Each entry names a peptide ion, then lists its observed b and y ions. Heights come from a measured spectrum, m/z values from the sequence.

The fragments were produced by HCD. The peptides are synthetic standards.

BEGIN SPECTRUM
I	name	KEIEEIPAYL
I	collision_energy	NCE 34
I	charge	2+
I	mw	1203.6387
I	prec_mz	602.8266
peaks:
132.102 (5205) "y_1",
258.145 (417) "b_2",
295.165 (5962) "y_2",
371.229 (1241) "b_3",
420.229 (345) "b_7²⁺",
463.255 (2830) "y_4",
500.271 (768) "b_4",
629.314 (2886) "b_5",
742.398 (10000) "b_6",
839.451 (540) "b_7",
910.488 (9790) "b_8",
1073.551 (1263) "b_9"
END SPECTRUM

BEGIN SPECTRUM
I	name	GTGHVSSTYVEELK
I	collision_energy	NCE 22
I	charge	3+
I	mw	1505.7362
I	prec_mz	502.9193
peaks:
147.113 (447) "y_1",
159.076 (580) "b_2",
259.645 (103) "y_4²⁺",
260.197 (991) "y_2",
270.132 (72) "b_6²⁺",
309.179 (2437) "y_5²⁺",
313.648 (106) "b_7²⁺",
353.157 (113) "b_4",
364.172 (801) "b_8²⁺",
389.239 (706) "y_3",
390.711 (3264) "y_6²⁺",
441.234 (931) "y_7²⁺",
445.704 (1342) "b_9²⁺",
452.225 (778) "b_5",
484.750 (132) "y_8²⁺",
495.238 (858) "b_10²⁺",
518.282 (7119) "y_4",
528.266 (78) "y_9²⁺",
539.257 (765) "b_6",
559.759 (137) "b_11²⁺",
617.350 (10000) "y_5",
624.281 (277) "b_12²⁺",
626.289 (1099) "b_7",
674.841 (1004) "y_12²⁺",
727.337 (3572) "b_8",
780.414 (4385) "y_6",
881.461 (323) "y_7",
890.400 (2230) "b_9",
968.494 (82) "y_8",
989.469 (144) "b_10",
1247.554 (45) "b_12"
END SPECTRUM

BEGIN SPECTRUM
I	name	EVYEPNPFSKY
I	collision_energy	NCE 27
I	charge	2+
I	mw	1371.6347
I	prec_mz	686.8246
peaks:
182.081 (312) "y_1",
229.118 (2418) "b_2",
310.176 (753) "y_2",
392.182 (858) "b_3",
397.208 (809) "y_3",
426.716 (1967) "y_7²⁺",
491.237 (115) "y_8²⁺",
521.224 (561) "b_4",
544.277 (226) "y_4",
572.769 (318) "y_9²⁺",
622.303 (43) "y_10²⁺",
641.329 (3157) "y_5",
732.320 (128) "b_6",
755.372 (457) "y_6",
852.425 (10000) "y_7",
976.441 (94) "b_8",
981.468 (1444) "y_8",
1063.473 (116) "b_9",
1144.531 (3613) "y_9"
END SPECTRUM

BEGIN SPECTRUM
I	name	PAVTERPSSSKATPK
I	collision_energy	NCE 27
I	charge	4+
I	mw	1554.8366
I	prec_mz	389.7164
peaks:
147.113 (1232) "y_1",
169.097 (2444) "b_2",
244.166 (3101) "y_2",
268.166 (601) "b_3",
272.676 (530) "y_5²⁺",
327.682 (226) "b_6²⁺",
345.213 (1041) "y_3",
404.551 (549) "b_12³⁺",
416.250 (1438) "y_4",
419.725 (264) "b_8²⁺",
430.233 (1305) "y_12³⁺",
438.233 (1042) "b_13³⁺",
451.751 (554) "y_9²⁺",
463.256 (3628) "y_13³⁺",
470.584 (537) "b_14³⁺",
486.935 (1930) "y_14³⁺",
498.256 (544) "b_5",
506.757 (1014) "b_10²⁺",
544.345 (327) "y_5",
570.804 (505) "b_11²⁺",
594.323 (1702) "y_11²⁺",
606.323 (248) "b_12²⁺",
644.846 (10000) "y_12²⁺",
656.846 (251) "b_13²⁺",
694.381 (777) "y_13²⁺"
END SPECTRUM

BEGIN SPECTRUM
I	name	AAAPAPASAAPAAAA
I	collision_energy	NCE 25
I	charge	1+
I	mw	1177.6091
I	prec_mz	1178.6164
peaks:
214.119 (80) "b_3",
311.171 (612) "b_4",
382.208 (864) "b_5",
400.219 (2537) "y_5",
471.256 (1284) "y_6",
479.261 (481) "b_6",
550.298 (859) "b_7",
629.325 (408) "y_8",
637.330 (3147) "b_8",
708.367 (4548) "b_9",
779.405 (10000) "b_10",
797.415 (4255) "y_10",
868.452 (153) "y_11",
876.457 (995) "b_11",
947.495 (1322) "b_12",
965.505 (3943) "y_12",
1018.532 (2627) "b_13",
1036.542 (1560) "y_13",
1089.569 (2458) "b_14"
END SPECTRUM

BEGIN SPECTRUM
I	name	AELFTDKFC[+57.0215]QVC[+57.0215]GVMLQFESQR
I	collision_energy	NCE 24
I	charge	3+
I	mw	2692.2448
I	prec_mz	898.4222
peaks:
175.119 (1682) "y_1",
201.087 (4766) "b_2",
314.171 (4468) "b_3",
390.210 (4802) "y_3",
454.235 (894) "y_7²⁺",
461.239 (2333) "b_4",
519.252 (4229) "y_4",
519.755 (909) "y_8²⁺",
620.787 (1898) "b_10²⁺",
666.321 (8193) "y_5",
670.321 (2161) "b_11²⁺",
677.816 (1554) "y_11²⁺",
750.336 (1070) "b_12²⁺",
778.847 (2092) "b_13²⁺",
791.379 (836) "y_13²⁺",
794.379 (9458) "y_6",
828.381 (2078) "b_14²⁺",
907.463 (7974) "y_7",
952.477 (1445) "b_8",
1038.504 (10000) "y_8",
1066.490 (936) "y_17²⁺",
1112.508 (1511) "b_9",
1117.014 (1288) "y_18²⁺",
1137.572 (1454) "y_9",
1190.548 (1064) "y_19²⁺",
1194.594 (4634) "y_10",
1240.567 (2340) "b_10",
1339.635 (1947) "b_11",
1354.624 (4187) "y_11"
END SPECTRUM